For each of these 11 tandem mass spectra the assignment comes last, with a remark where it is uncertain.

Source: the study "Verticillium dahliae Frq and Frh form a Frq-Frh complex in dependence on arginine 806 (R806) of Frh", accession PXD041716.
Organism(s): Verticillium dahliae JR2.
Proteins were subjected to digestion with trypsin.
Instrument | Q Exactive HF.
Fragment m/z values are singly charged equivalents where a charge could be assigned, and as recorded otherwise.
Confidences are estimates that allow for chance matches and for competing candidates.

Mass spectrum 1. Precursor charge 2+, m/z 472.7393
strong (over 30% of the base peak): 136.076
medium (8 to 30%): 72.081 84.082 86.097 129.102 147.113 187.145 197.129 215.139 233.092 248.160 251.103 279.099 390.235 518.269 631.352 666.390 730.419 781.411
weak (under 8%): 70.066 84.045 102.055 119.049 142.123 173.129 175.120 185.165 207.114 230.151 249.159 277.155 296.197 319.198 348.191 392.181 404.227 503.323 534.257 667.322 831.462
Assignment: YDYLAATK, probability 0.99
Peak annotations: 136.076 immonium Y; 86.097 immonium L/I; 251.103 a2; 279.099 b2; 390.235 y4; 781.411 y7; 84.082 immonium K-NH3; 666.390 y6; 129.102 y1-H2O; 147.113 y1; 248.160 y2; 249.159 int(YL-CO); 503.323 y5; 319.198 y3; 230.151 y2-H2O; 277.155 int(YL); 348.191 int(YLA); 392.181 int(DYL)

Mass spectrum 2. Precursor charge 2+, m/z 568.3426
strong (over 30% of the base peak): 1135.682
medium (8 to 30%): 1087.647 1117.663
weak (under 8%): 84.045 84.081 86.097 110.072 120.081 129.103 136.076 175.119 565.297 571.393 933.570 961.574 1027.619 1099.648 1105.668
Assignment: KLVSDGLIIR plus a sodium ion in place of a proton (+21.982 Da), site not determined, probability 0.40 or another sequence or form, probability 0.60
Peak annotations: 1135.682 parent; 175.119 y1; 86.097 immonium L/I; 84.081 immonium K-NH3; 571.393 y5; 565.297 b5; 933.570 a9; 961.574 b9

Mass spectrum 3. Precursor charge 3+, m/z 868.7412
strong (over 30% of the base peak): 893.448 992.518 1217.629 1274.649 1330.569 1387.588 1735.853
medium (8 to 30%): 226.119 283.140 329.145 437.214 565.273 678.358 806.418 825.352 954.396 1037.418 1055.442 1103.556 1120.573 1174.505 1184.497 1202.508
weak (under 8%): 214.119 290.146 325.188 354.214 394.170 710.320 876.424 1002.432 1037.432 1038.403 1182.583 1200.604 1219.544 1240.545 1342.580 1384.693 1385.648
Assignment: [Carbamidomethyl]-VGDPFHDETFQGPQVSQLQFDR, probability 0.70 or another sequence or form, probability 0.30
Peak annotations: 893.448 y7; 1217.629 y10; 992.518 y8; 1330.569 b11; 1274.649 y11; 1387.588 b12; 1055.442 b9; 678.358 y5; 226.119 int(PQ); 565.273 y4; 1202.508 b10; 1184.497 b10-H2O; 806.418 y6; 437.214 y3; 283.140 y4(2+); 329.145 b3; 954.396 b8; 1120.573 y9; 825.352 b7; 1103.556 y9-NH3; 1200.604 y10-NH3; 1384.693 y12-H2O; 710.320 b6; 290.146 y2; 1037.432 b9-H2O; 876.424 y7-NH3; 325.188 int(PQV); 214.119 b2

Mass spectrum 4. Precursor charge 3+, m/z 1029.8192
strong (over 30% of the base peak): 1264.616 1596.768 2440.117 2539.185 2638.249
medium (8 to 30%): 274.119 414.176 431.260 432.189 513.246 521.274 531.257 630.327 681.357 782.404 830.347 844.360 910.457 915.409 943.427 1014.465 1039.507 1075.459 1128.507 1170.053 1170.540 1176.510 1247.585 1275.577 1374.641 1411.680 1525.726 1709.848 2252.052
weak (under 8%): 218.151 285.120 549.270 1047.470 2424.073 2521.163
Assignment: no confident match

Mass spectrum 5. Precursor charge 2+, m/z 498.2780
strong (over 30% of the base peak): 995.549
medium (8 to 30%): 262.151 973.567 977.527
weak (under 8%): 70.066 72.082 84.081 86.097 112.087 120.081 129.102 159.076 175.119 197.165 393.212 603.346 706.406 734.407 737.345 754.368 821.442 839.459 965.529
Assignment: KIEVLESR and a sodium ion in place of a proton (+21.982 Da), position not fixed by the fragments, probability 0.90
Peak annotations: 995.549 parent; 262.151 y2; 734.407 b6; 175.119 y1; 84.081 immonium K-NH3; 72.082 immonium V; 112.087 immonium R-NH3; 393.212 b3; 86.097 immonium L/I; 603.346 y5; 821.442 b7; 754.368 y6; 737.345 y6-NH3

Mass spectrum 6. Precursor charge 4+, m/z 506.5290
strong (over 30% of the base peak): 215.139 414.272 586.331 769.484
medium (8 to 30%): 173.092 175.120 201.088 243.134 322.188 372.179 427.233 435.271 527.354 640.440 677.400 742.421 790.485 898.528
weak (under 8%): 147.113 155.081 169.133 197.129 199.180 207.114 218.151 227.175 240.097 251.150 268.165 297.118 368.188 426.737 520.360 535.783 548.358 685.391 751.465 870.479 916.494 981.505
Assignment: ALHIIELYAEQGVPK[Carbamidomethyl]ER, probability 0.45 or ALHIIELYAEQGVPKE[Carbamidomethyl]R, probability 0.25 or another sequence or form, probability 0.30
These differ only in where the modification sits.
Peak annotations (first sequence): 586.331 y4; 215.139 int(IE-CO); 243.134 int(IE); 742.421 y6; 677.400 b6; 322.188 b3; 435.271 b4; 790.485 b7; 175.120 y1; 201.088 int(AE); 173.092 int(AE-CO); 427.233 y7-NH3(2+); 548.358 b5; 197.129 int(VP); 870.479 y7; 520.360 a5; 169.133 int(VP-CO); 426.737 y7-H2O(2+); 981.505 y8-H2O; 535.783 y9(2+); 227.175 int(II); 251.150 int(LH); 199.180 int(II-CO)

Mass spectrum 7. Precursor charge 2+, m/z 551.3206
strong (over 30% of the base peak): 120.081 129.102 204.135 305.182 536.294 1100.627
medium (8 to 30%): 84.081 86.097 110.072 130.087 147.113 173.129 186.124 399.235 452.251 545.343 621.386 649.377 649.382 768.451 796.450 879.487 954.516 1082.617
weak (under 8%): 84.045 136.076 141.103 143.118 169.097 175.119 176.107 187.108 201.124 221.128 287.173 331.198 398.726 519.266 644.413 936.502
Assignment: RLEHLFTGK at M+1, probability 0.90
Peak annotations: 1100.627 parent; 120.081 immonium F; 129.102 y1-H2O; 536.294 b4; 305.182 y3; 204.135 y2; 84.081 immonium K-NH3; 86.097 immonium L/I; 147.113 y1; 796.450 b6; 649.377 b5; 879.487 b7-H2O; 768.451 a6; 452.251 y4; 110.072 immonium H; 621.386 a5; 186.124 y2-H2O; 954.516 b8; 130.087 y1-NH3; 399.235 b3; 398.726 b6(2+); 936.502 b8-H2O; 84.045 immonium E-H2O; 519.266 b4-NH3; 187.108 y2-NH3; 287.173 y3-H2O

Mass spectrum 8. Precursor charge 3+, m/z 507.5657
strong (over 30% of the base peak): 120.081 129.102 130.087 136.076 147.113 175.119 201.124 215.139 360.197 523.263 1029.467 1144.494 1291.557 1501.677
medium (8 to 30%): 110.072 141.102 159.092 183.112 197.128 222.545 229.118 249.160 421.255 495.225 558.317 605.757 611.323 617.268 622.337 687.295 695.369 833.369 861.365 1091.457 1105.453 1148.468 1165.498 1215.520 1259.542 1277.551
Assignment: DLFDSSC[Carbamidomethyl]HHFVR at M+1, probability 0.99
Peak annotations: 201.124 a2; 120.081 immonium F; 1144.494 y9; 1029.467 y8; 1291.557 y10; 175.119 y1; 558.317 y4; 421.255 y3; 229.118 b2; 695.369 y5; 110.072 immonium H

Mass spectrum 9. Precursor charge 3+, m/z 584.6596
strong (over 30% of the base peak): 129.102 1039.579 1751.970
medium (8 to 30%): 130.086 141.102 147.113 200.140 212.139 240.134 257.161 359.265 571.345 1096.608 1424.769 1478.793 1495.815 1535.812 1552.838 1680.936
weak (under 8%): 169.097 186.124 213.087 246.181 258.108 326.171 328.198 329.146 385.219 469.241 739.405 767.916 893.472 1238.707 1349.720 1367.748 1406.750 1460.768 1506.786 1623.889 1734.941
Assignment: [Carbamidomethyl]-AKQEAKPNEKPDLVK, probability 0.65 or AK[Carbamidomethyl]QEAKPNEKPDLVK, probability 0.10 or another sequence or form, probability 0.25
These differ only in where the modification sits.
Peak annotations (first sequence): 129.102 y1-H2O; 1039.579 y9; 1751.970 parent; 1478.793 y13-NH3; 147.113 y1; 1495.815 y13; 200.140 int(AK); 571.345 y5; 240.134 b2-NH3; 130.086 y1-NH3; 359.265 y3; 257.161 b2; 329.146 int(QEA); 1367.748 y12; 258.108 int(QE); 739.405 y13-H2O(2+); 246.181 y2; 1506.786 b13; 326.171 int(PDL); 469.241 int(KPNE); 1623.889 y14; 213.087 int(PD); 1238.707 y11; 385.219 b3

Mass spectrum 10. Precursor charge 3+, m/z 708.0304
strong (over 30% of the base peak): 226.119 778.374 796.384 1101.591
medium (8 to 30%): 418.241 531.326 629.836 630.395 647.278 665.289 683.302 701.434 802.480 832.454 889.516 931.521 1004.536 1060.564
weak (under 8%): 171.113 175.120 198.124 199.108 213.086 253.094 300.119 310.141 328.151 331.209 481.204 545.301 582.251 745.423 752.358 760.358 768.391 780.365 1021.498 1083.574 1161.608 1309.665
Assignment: IDHDTTIPQPDSTAVISGVR, probability 0.99
Peak annotations: 1101.591 y11; 796.384 b7; 226.119 int(PQ); 778.374 b7-H2O; 665.289 b6-H2O; 889.516 y9; 630.395 y6; 683.302 b6; 531.326 y5; 701.434 y7; 1004.536 y10; 418.241 y4; 802.480 y8; 198.124 int(PQ-CO); 1021.498 b9; 213.086 int(PD); 1083.574 y11-H2O; 175.120 y1; 1309.665 y13-NH3; 300.119 int(PDS); 331.209 y3; 481.204 b4; 582.251 b5; 171.113 int(AV); 253.094 int(DH); 768.391 a7

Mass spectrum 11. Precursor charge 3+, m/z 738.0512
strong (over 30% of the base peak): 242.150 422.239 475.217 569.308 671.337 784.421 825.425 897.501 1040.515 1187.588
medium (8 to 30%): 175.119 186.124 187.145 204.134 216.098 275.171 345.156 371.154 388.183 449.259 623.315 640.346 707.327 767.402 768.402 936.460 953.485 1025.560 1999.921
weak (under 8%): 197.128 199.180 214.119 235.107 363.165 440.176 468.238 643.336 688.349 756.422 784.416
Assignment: [Carbamidomethyl]-DSKSPVILQFSQGGAAFFAGK, probability 0.55 or DSK[Carbamidomethyl]SPVILQFSQGGAAFFAGK, probability 0.10 or D[Carbamidomethyl]SKSPVILQFSQGGAAFFAGK, probability 0.05 or another sequence or form, probability 0.30
These differ only in where the modification sits.
Peak annotations (first sequence): 784.421 b7; 825.425 y9; 671.337 b6; 1040.515 y11; 1187.588 y12; 422.239 y4; 242.150 int(LQ); 569.308 y5; 475.217 b4; 897.501 b8; 768.402 y8; 936.460 y10-NH3; 275.171 y3; 186.124 y2-H2O; 640.346 y6; 204.134 y2; 1025.560 b9; 216.098 int(SQ); 953.485 y10; 767.402 b7-NH3; 623.315 y6-NH3; 449.259 b8(2+); 388.183 b3; 345.156 int(QFS-H2O); 371.154 b3-NH3; 756.422 a7; 643.336 a6; 235.107 int(FS); 197.128 int(PV); 363.165 int(QFS)